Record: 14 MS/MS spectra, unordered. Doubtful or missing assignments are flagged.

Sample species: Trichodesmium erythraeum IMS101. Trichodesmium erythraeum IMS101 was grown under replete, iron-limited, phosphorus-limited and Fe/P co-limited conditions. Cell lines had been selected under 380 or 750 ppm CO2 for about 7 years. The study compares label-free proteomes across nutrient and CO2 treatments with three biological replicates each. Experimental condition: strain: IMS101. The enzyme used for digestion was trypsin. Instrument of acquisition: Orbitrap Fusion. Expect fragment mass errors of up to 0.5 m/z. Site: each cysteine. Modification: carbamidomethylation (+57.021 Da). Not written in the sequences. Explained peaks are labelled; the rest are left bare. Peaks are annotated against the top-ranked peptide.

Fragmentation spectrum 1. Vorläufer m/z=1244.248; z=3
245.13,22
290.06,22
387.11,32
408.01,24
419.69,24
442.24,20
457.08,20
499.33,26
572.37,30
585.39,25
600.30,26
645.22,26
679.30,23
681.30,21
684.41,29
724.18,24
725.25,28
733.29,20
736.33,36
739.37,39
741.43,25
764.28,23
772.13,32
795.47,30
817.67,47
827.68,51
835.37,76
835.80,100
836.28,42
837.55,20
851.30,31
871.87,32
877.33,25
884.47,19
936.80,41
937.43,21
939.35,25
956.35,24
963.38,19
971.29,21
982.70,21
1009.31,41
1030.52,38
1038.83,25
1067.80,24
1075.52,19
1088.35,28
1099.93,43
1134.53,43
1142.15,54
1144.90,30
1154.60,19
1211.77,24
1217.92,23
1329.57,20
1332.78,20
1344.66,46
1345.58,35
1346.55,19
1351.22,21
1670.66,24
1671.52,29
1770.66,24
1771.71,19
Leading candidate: unknown

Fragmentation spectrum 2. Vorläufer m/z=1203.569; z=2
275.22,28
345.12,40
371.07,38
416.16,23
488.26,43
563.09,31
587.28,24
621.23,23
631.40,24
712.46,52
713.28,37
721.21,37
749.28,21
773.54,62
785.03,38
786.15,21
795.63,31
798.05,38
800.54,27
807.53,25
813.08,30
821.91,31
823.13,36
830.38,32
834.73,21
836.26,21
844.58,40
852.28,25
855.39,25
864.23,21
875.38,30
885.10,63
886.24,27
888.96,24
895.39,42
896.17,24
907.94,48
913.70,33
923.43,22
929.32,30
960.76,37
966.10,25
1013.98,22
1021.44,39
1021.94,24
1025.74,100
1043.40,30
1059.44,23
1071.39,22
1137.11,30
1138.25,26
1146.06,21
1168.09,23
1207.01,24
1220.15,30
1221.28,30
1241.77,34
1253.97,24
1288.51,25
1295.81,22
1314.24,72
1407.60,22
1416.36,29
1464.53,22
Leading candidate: not identified

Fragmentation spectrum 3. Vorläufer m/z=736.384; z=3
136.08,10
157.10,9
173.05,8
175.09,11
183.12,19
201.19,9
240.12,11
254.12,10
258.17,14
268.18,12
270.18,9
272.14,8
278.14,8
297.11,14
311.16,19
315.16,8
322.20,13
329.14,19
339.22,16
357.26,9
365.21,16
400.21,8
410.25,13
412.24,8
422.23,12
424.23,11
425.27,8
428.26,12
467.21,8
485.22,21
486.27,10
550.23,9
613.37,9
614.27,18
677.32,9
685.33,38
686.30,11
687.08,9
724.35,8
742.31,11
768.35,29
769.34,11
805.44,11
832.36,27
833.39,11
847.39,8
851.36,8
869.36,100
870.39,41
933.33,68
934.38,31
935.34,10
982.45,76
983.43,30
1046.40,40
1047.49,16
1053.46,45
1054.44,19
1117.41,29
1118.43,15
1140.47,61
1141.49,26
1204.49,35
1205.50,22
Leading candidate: not identified

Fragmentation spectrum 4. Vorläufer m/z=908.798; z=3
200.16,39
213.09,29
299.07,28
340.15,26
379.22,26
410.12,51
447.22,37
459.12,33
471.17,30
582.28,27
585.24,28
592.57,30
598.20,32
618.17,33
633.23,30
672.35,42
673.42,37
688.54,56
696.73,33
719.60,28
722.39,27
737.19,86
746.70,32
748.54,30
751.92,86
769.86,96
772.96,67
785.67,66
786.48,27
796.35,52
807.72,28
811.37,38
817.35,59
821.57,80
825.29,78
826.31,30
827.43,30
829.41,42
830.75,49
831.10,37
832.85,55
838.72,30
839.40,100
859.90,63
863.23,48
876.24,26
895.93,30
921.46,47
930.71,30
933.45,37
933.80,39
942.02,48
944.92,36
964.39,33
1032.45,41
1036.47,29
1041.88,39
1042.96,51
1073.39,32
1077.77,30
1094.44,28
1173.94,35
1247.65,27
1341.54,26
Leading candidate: no reliable match

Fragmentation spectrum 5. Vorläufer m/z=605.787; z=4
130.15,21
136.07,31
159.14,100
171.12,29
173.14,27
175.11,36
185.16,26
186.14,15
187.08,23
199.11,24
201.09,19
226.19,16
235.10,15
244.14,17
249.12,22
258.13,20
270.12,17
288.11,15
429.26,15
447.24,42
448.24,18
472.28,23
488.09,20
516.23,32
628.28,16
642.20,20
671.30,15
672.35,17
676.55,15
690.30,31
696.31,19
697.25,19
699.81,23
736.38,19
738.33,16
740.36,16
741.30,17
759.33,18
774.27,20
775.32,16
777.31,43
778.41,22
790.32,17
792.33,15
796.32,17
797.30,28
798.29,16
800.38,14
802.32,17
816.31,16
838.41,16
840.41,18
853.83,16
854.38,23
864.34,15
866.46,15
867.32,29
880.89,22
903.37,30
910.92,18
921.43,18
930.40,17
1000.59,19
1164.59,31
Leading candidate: unknown

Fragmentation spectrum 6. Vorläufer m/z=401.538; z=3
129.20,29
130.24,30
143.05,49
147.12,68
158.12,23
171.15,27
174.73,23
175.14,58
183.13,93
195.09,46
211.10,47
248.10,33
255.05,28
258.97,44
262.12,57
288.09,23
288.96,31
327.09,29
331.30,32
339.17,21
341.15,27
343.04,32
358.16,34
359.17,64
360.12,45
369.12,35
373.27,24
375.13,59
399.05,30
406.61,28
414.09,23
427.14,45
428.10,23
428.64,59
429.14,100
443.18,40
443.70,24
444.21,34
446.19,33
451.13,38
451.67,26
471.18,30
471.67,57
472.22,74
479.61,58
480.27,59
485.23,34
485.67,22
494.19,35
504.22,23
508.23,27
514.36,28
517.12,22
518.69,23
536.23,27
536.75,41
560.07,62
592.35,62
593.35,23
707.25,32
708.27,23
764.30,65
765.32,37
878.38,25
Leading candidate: unassigned

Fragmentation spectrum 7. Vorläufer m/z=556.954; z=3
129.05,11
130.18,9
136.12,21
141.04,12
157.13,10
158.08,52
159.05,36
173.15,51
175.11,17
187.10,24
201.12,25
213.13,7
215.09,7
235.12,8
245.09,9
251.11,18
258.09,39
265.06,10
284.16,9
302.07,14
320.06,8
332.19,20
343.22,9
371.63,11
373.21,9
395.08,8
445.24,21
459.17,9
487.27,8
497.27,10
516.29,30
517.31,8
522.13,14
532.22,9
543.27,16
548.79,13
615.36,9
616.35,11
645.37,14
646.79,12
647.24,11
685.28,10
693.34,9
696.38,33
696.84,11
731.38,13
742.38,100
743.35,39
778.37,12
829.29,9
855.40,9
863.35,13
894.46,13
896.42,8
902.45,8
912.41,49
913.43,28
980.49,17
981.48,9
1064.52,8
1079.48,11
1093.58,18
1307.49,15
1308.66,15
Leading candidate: not identified

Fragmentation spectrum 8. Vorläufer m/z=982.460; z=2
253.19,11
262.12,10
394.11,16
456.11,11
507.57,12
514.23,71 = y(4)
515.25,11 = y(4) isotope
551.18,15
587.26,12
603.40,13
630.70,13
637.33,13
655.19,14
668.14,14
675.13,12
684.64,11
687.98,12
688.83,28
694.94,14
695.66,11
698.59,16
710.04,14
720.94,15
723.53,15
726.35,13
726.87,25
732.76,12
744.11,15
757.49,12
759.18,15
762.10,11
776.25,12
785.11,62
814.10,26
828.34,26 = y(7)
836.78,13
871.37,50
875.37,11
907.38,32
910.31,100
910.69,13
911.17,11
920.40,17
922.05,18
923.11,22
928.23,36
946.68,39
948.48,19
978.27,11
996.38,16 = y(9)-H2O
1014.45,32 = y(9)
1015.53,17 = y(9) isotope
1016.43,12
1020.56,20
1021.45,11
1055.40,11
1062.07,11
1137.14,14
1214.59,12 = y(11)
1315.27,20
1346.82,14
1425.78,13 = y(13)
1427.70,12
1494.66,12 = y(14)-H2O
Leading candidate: YNSSSPNSLGENSLPQNR (prob. 0.45)

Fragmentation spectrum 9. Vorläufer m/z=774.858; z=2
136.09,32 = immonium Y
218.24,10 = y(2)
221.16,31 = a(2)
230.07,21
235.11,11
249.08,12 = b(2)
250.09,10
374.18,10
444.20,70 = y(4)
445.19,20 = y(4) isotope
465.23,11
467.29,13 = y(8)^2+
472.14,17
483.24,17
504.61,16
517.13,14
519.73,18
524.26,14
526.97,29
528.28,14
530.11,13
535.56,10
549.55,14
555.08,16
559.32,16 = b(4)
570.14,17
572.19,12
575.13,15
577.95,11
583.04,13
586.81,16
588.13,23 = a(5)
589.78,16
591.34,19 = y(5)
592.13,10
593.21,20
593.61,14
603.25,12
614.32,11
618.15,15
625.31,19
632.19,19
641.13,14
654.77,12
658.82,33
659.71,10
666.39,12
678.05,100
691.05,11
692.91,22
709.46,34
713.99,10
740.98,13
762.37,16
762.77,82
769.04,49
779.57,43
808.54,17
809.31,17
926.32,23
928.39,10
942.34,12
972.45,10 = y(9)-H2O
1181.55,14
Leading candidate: TFYM[+15.9949]GTQLM[+15.9949]PEAK (prob. 0.50)

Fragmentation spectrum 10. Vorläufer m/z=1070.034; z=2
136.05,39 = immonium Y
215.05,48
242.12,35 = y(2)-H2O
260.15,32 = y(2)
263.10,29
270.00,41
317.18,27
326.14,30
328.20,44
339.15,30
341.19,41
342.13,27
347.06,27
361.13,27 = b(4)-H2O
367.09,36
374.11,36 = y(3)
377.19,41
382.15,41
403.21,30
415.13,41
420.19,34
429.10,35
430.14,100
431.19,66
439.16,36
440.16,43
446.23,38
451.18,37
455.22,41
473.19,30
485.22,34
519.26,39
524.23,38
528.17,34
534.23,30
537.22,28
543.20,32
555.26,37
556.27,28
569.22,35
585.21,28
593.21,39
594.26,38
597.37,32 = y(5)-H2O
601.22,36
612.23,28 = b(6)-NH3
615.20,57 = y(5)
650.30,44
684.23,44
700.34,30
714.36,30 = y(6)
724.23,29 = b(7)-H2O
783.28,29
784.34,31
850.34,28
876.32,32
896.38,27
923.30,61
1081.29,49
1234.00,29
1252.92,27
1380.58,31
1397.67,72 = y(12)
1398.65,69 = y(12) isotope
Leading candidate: SFSGSYIPNEVDEVLQNLK (prob. 0.90)
Modifications: none; Share of listed intensity explained: 20%

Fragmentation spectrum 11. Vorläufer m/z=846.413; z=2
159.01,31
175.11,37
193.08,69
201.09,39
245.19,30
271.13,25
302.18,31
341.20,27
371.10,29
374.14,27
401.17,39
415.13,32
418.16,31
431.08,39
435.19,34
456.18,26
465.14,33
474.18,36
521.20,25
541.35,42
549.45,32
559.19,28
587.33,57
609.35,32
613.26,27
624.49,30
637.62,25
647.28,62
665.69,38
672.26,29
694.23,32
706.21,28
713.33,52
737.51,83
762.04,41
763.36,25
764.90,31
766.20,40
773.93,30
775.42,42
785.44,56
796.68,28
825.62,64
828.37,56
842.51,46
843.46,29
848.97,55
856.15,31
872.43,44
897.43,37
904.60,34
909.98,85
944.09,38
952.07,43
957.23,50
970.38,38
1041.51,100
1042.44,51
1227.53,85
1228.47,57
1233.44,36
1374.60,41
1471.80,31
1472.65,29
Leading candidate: unidentified

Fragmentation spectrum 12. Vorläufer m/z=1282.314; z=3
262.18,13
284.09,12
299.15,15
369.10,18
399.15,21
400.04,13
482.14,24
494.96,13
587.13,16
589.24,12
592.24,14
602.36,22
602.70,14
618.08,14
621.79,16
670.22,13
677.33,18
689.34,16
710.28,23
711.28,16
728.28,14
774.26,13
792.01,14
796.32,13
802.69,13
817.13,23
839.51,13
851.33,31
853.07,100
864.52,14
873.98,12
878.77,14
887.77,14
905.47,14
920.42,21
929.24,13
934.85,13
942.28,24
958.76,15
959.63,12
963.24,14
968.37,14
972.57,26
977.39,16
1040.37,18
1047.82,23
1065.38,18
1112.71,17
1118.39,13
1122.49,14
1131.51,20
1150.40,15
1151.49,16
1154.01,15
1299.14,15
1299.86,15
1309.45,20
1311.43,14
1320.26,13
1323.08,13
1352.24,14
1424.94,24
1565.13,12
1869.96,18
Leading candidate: no reliable match

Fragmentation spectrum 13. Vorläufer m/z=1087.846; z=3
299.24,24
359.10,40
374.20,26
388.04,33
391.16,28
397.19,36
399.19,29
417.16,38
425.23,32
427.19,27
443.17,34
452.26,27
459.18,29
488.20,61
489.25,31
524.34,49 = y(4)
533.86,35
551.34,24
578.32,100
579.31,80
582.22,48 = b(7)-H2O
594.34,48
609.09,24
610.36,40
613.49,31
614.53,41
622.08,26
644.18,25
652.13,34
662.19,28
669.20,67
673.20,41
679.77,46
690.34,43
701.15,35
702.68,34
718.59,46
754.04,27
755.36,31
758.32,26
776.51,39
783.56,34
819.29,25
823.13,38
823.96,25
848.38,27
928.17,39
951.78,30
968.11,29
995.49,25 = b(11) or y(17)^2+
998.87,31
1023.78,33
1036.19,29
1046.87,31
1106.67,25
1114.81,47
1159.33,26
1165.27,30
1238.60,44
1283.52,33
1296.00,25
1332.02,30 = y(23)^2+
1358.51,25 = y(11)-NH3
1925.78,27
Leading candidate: AAGGDEVGQPLYNMAVVVDDM[+15.9949]DMEITHVIR (prob. 0.25); AAGGDEVGQPLYNM[+15.9949]AVVVDDMDMEITHVIR (prob. 0.20); AAGGDEVGQPLYNMAVVVDDMDM[+15.9949]EITHVIR (prob. 0.15)

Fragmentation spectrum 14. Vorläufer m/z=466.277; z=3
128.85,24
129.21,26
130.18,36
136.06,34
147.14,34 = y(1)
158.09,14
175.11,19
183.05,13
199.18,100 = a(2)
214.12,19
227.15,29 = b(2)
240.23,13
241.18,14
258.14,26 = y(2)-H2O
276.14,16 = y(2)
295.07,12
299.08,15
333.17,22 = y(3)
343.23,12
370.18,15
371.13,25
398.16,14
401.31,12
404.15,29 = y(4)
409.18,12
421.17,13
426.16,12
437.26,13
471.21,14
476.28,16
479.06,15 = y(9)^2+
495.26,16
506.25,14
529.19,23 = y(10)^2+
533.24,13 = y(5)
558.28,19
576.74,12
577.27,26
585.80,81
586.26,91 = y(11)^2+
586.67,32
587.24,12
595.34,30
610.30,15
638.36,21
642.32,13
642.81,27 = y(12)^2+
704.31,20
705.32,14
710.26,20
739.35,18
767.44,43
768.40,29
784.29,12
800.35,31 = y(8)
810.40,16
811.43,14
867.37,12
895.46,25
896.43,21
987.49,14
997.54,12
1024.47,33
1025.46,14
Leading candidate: LILTRPAVEAGEK (prob. 0.99)
Modifications: none; Share of listed intensity explained: 31%